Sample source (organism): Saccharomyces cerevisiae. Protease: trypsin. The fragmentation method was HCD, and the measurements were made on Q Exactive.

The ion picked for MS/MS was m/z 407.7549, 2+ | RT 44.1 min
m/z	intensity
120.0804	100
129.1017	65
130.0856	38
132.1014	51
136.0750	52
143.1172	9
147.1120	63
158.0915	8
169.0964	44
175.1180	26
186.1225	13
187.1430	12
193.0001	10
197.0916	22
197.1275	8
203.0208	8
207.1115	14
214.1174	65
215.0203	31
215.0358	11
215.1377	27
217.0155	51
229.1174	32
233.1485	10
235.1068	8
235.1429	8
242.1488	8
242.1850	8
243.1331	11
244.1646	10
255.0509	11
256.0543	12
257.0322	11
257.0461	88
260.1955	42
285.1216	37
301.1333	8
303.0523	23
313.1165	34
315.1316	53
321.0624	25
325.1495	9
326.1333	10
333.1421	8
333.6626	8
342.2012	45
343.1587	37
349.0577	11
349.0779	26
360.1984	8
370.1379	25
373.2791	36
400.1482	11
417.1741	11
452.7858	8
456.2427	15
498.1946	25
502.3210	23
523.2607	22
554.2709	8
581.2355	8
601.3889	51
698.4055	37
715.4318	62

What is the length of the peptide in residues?
The peptide has 7 residues.

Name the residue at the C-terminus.
Lysine (K)

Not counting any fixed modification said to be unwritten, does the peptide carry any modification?
No, none.

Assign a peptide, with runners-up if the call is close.
VNVELLK (almost certain, 99%)

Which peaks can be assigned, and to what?
- 129.1017: y1-H2O
- 130.0856: y1-NH3
- 147.1120: y1
- 186.1225: a2
- 197.0916: b2-NH3
- 214.1174: b2
- 242.1850: y2-H2O
- 260.1955: y2
- 325.1495: int(NVE-H2O)
- 342.2012: int(VEL)
- 343.1587: int(NVE)
- 373.2791: y3
- 456.2427: int(NVEL)
- 502.3210: y4
- 601.3889: y5
- 698.4055: y6-NH3
- 715.4318: y6

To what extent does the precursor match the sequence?
By calculation the m/z is 407.7553, which means an error of -0.9 ppm.